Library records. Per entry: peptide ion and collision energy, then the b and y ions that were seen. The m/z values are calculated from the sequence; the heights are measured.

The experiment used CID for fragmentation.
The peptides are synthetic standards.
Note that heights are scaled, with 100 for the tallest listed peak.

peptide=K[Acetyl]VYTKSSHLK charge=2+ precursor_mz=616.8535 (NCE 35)
{260.1969, 11%} [y2]
{270.1812, 39%} [b2]
{331.6972, 2%} [b5^2+]
{375.2133, 4%} [b6^2+]
{397.2558, 6%} [y3]
{400.7349, 2%} [y7^2+]
{418.7292, 1%} [b7^2+]
{433.2445, 18%} [b3]
{482.2665, 13%} [y8^2+]
{484.2878, 9%} [y4]
{487.2587, 24%} [b8^2+]
{531.8007, 9%} [y9^2+]
{534.2922, 18%} [b4]
{543.8007, 79%} [b9^2+]
{571.3198, 35%} [y5]
{662.3872, 4%} [b5]
{699.4148, 12%} [y6]
{749.4192, 5%} [b6]
{800.4625, 40%} [y7]
{836.4512, 6%} [b7]
{963.5258, 100%} [y8]
{973.5101, 36%} [b8]
{1062.5942, 7%} [y9]
{1086.5942, 34%} [b9]

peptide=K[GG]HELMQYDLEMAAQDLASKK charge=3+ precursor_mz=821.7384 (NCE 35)
{273.6841, 2%} [y5^2+]
{275.2078, 2%} [y2]
{311.6690, 2%} [b4^2+]
{331.1976, 6%} [y6^2+]
{362.2398, 6%} [y3]
{377.1892, 3%} [b5^2+]
{380.2041, 9%} [b2]
{395.2269, 4%} [y7^2+]
{430.7455, 4%} [y8^2+]
{433.2769, 8%} [y4]
{441.2185, 11%} [b6^2+]
{466.2640, 18%} [y9^2+]
{509.2467, 8%} [b3]
{522.7502, 7%} [b7^2+]
{531.7842, 5%} [y10^2+]
{546.3610, 16%} [y5]
{580.2637, 16%} [b8^2+]
{596.3055, 5%} [y11^2+]
{622.3307, 9%} [b4]
{636.8057, 13%} [b9^2+]
{652.8476, 14%} [y12^2+]
{661.3879, 16%} [y6]
{701.3270, 24%} [b10^2+]
{753.3712, 11%} [b5]
{766.8472, 29%} [b11^2+]
{789.4465, 100%} [y7]
{791.8927, 25%} [y14^2+]
{802.3658, 76%} [b12^2+]
{837.8843, 3%} [b13^2+]
{855.9220, 16%} [y15^2+]
{860.4836, 34%} [y8]
{881.4298, 14%} [b6]
{901.9136, 15%} [b14^2+]
{921.4423, 19%} [y16^2+]
{931.5208, 38%} [y9]
{959.4271, 17%} [b15^2+]
{977.9843, 13%} [y17^2+]
{1015.9692, 32%} [b16^2+]
{1042.5056, 32%} [y18^2+]
{1044.4932, 36%} [b7]
{1051.4877, 18%} [b17^2+]
{1062.5612, 25%} [y10]
{1095.0037, 14%} [b18^2+]
{1111.0350, 23%} [y19^2+]
{1159.0511, 12%} [b19^2+]
{1159.5200, 24%} [b8]
{1191.6038, 14%} [y11]
{1272.6041, 6%} [b9]
{1304.6879, 4%} [y12]
{1401.6467, 4%} [b10]
{1419.7148, 3%} [y13]
{1532.6873, 1%} [b11]

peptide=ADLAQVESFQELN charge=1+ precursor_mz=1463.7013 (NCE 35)
{598.3195, 2%} [b6]
{650.3144, 2%} [y5]
{727.3621, 8%} [b7]
{737.3464, 4%} [y6]
{814.3941, 13%} [b8]
{866.3890, 6%} [y7]
{961.4625, 30%} [b9]
{965.4575, 3%} [y8]
{1089.5211, 20%} [b10]
{1093.5160, 4%} [y9]
{1164.5531, 1%} [y10]
{1218.5637, 69%} [b11]
{1277.6372, 3%} [y11]
{1331.6478, 100%} [b12]

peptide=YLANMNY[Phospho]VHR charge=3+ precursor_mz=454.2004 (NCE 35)
{277.1547, 16%} [b2]
{312.1779, 1%} [y2]
{348.1918, 2%} [b3]
{384.6631, 2%} [y5^2+]
{411.2463, 2%} [y3]
{507.2048, 6%} [y7^2+]
{542.7233, 100%} [y8^2+]
{599.2654, 11%} [y9^2+]
{654.2759, 2%} [y4]
{768.3188, 1%} [y5]

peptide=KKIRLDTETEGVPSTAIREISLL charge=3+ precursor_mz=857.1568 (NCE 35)
{332.2180, 1%} [y3]
{526.3824, 1%} [b4]
{543.3193, 2%} [b9^2+]
{600.3533, 14%} [y11^2+]
{607.8406, 4%} [b10^2+]
{636.3513, 5%} [b11^2+]
{639.4664, 2%} [b5]
{678.3983, 2%} [y13^2+]
{685.8856, 100%} [b12^2+]
{730.4457, 4%} [y6]
{734.4119, 4%} [b13^2+]
{742.9196, 1%} [y14^2+]
{754.4934, 2%} [b6]
{777.9279, 3%} [b14^2+]
{793.4434, 3%} [y15^2+]
{828.4518, 6%} [b15^2+]
{843.5298, 3%} [y7]
{908.4885, 2%} [y17^2+]
{914.5670, 2%} [y8]
{920.5124, 5%} [b17^2+]
{998.5629, 2%} [b18^2+]
{1015.6146, 2%} [y9]
{1063.0842, 3%} [b19^2+]
{1102.6466, 2%} [y10]
{1119.6262, 13%} [b20^2+]
{1157.1366, 1%} [y21^2+]
{1163.1422, 6%} [b21^2+]
{1199.6995, 40%} [y11]
{1219.6843, 4%} [b22^2+]
{1221.1841, 2%} [y22^2+]
{1355.7893, 1%} [y13]
{1370.7638, 12%} [b12]

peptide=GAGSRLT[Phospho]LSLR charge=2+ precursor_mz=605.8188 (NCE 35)
{175.1190, 4%} [y1]
{215.1139, 1%} [b5^2+]
{271.6559, 3%} [b6^2+]
{273.1194, 1%} [b4]
{288.2030, 11%} [y2]
{362.1629, 4%} [b7^2+]
{375.2350, 29%} [y3]
{391.7122, 2%} [y6^2+]
{418.7049, 2%} [b8^2+]
{429.2205, 8%} [b5]
{462.2209, 1%} [b9^2+]
{469.7628, 1%} [y7^2+]
{488.3191, 100%} [y4]
{513.2788, 4%} [y8^2+]
{518.7630, 3%} [b10^2+]
{541.7896, 33%} [y9^2+]
{542.3045, 31%} [b6]
{577.3081, 30%} [y10^2+]
{669.3331, 5%} [y5]
{723.3185, 29%} [b7]
{782.4172, 6%} [y6]
{836.4026, 14%} [b8]
{923.4346, 4%} [b9]
{938.5183, 8%} [y7]
{1036.5187, 4%} [b10]

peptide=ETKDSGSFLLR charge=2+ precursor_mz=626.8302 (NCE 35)
{511.7851, 8%} [y9^2+]
{562.3090, 12%} [y10^2+]
{618.2729, 100%} [b6]
{692.4090, 3%} [y6]
{779.4410, 6%} [y7]
{894.4680, 8%} [y8]

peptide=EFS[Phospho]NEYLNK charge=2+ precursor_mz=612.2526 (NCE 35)
{261.1557, 70%} [y2]
{269.1552, 4%} [y4^2+]
{277.1183, 10%} [b2]
{333.6765, 1%} [y5^2+]
{374.2398, 63%} [y3]
{444.1166, 6%} [b3]
{474.1971, 6%} [y7^2+]
{537.3031, 100%} [y4]
{547.7313, 12%} [y8^2+]
{558.1595, 6%} [b4]
{666.3457, 23%} [y5]
{687.2021, 2%} [b5]
{780.3887, 9%} [y6]
{850.2655, 6%} [b6]
{947.3870, 17%} [y7]
{963.3495, 13%} [b7]
{1077.3925, 7%} [b8]
{1094.4554, 1%} [y8]

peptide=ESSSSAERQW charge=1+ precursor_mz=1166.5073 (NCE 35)
{489.2568, 29%} [y3]
{549.2151, 1%} [b6]
{618.2994, 2%} [y4]
{678.2577, 2%} [b7]
{689.3365, 6%} [y5]
{776.3686, 8%} [y6]
{834.3588, 40%} [b8]
{863.4006, 6%} [y7]
{950.4326, 12%} [y8]
{962.4174, 37%} [b9]
{1037.4647, 100%} [y9]

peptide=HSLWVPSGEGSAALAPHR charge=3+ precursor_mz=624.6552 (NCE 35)
{205.1190, 2%} [y3^2+]
{225.0982, 6%} [b2]
{240.6375, 2%} [y4^2+]
{297.1795, 4%} [y5^2+]
{312.1779, 3%} [y2]
{332.6981, 8%} [y6^2+]
{338.1823, 4%} [b3]
{360.6950, 1%} [b6^2+]
{368.2166, 6%} [y7^2+]
{409.2306, 100%} [y3]
{411.7327, 4%} [y8^2+]
{440.2434, 9%} [y9^2+]
{480.2677, 97%} [y4]
{497.2431, 12%} [b9^2+]
{504.7647, 2%} [y10^2+]
{524.2616, 17%} [b4]
{525.7538, 8%} [b10^2+]
{533.2755, 7%} [y11^2+]
{569.2698, 13%} [b11^2+]
{576.7914, 3%} [y12^2+]
{593.3518, 72%} [y5]
{640.3069, 48%} [b13^2+]
{664.3889, 68%} [y6]
{674.8521, 20%} [y14^2+]
{696.8489, 34%} [b14^2+]
{720.3828, 2%} [b6]
{732.3675, 36%} [b15^2+]
{735.4260, 25%} [y7]
{767.8917, 19%} [y15^2+]
{780.8939, 1%} [b16^2+]
{807.4148, 5%} [b7]
{822.4581, 10%} [y8]
{824.4337, 25%} [y16^2+]
{849.4233, 17%} [b17^2+]
{864.4363, 4%} [b8]
{867.9497, 20%} [y17^2+]
{879.4796, 16%} [y9]
{993.4789, 7%} [b9]
{1008.5221, 2%} [y10]
{1050.5004, 4%} [b10]
{1065.5436, 4%} [y11]
{1137.5323, 3%} [b11]
{1152.5756, 2%} [y12]
{1208.5695, 5%} [b12]
{1249.6284, 3%} [y13]
{1279.6066, 9%} [b13]

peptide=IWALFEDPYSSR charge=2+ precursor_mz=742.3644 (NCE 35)
{262.1510, 1%} [y2]
{300.1707, 20%} [b2]
{349.1830, 3%} [y3]
{371.2078, 38%} [b3]
{484.2918, 15%} [b4]
{500.7222, 2%} [y8^2+]
{512.2463, 2%} [y4]
{592.7828, 3%} [y10^2+]
{609.2991, 39%} [y5]
{631.3602, 23%} [b5]
{685.8224, 9%} [y11^2+]
{724.3260, 48%} [y6]
{760.4028, 14%} [b6]
{853.3687, 63%} [y7]
{875.4298, 18%} [b7]
{972.4825, 2%} [b8]
{1000.4371, 100%} [y8]
{1113.5211, 37%} [y9]
{1135.5459, 4%} [b9]
{1184.5582, 58%} [y10]
{1222.5779, 2%} [b10]
{1309.6100, 2%} [b11]

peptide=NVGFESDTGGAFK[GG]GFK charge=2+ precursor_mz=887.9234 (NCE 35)
{271.1401, 5%} [b3]
{294.1812, 4%} [y2]
{351.2027, 29%} [y3]
{418.2085, 7%} [b4]
{513.7720, 3%} [y9^2+]
{547.2511, 15%} [b5]
{571.2855, 1%} [y10^2+]
{593.3406, 27%} [y4]
{614.8015, 7%} [y11^2+]
{634.2831, 5%} [b6]
{679.3228, 4%} [y12^2+]
{712.8257, 2%} [b13^2+]
{740.4090, 38%} [y5]
{741.3364, 16%} [b14^2+]
{749.3101, 18%} [b7]
{752.8570, 28%} [y13^2+]
{781.3677, 100%} [y14^2+]
{811.4461, 16%} [y6]
{814.8706, 10%} [b15^2+]
{830.9019, 78%} [y15^2+]
{850.3577, 18%} [b8]
{868.4676, 27%} [y7]
{907.3792, 5%} [b9]
{925.4890, 54%} [y8]
{964.4007, 5%} [b10]
{1026.5367, 54%} [y9]
{1035.4377, 9%} [b11]
{1141.5636, 28%} [y10]
{1182.5062, 7%} [b12]
{1228.5957, 73%} [y11]
{1357.6383, 43%} [y12]
{1424.6440, 26%} [b13]
{1481.6655, 4%} [b14]
{1504.7067, 7%} [y13]
{1561.7281, 19%} [y14]
{1628.7340, 8%} [b15]

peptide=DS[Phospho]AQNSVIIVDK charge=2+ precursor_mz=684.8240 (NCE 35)
{262.1397, 68%} [y2]
{283.0326, 4%} [b2]
{354.0697, 3%} [b3]
{361.2082, 66%} [y3]
{387.2420, 1%} [y7^2+]
{474.2922, 89%} [y4]
{482.1283, 17%} [b4]
{508.2928, 6%} [y9^2+]
{543.8113, 11%} [y10^2+]
{587.3763, 79%} [y5]
{596.1712, 14%} [b5]
{627.3105, 100%} [y11^2+]
{773.4767, 29%} [y7]
{782.2717, 4%} [b7]
{887.5197, 53%} [y8]
{895.3557, 9%} [b8]
{1008.4398, 11%} [b9]
{1015.5782, 24%} [y9]
{1086.6154, 4%} [y10]
{1107.5082, 21%} [b10]
{1222.5352, 9%} [b11]

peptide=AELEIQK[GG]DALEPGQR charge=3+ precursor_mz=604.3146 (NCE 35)
{201.0870, 7%} [b2]
{229.1295, 8%} [y4^2+]
{293.6508, 1%} [y5^2+]
{314.1711, 5%} [b3]
{350.1928, 3%} [y6^2+]
{360.1990, 4%} [y3]
{385.7114, 1%} [y7^2+]
{443.2137, 10%} [b4]
{457.2518, 100%} [y4]
{463.7507, 3%} [b7^2+]
{521.2642, 4%} [b8^2+]
{556.2977, 29%} [b5]
{556.7828, 13%} [b9^2+]
{564.2938, 10%} [y9^2+]
{586.2944, 35%} [y5]
{613.3248, 6%} [b10^2+]
{628.3231, 11%} [y10^2+]
{677.8461, 52%} [b11^2+]
{684.3563, 25%} [b6]
{699.3784, 15%} [y6]
{726.3724, 2%} [b12^2+]
{749.3864, 19%} [y12^2+]
{770.4155, 3%} [y7]
{805.9285, 30%} [y13^2+]
{818.9125, 1%} [b14^2+]
{870.4498, 1%} [y14^2+]
{885.4424, 2%} [y8]
{926.4942, 2%} [b7]
{1041.5211, 3%} [b8]
{1112.5582, 4%} [b9]
{1225.6423, 2%} [b10]
{1354.6849, 4%} [b11]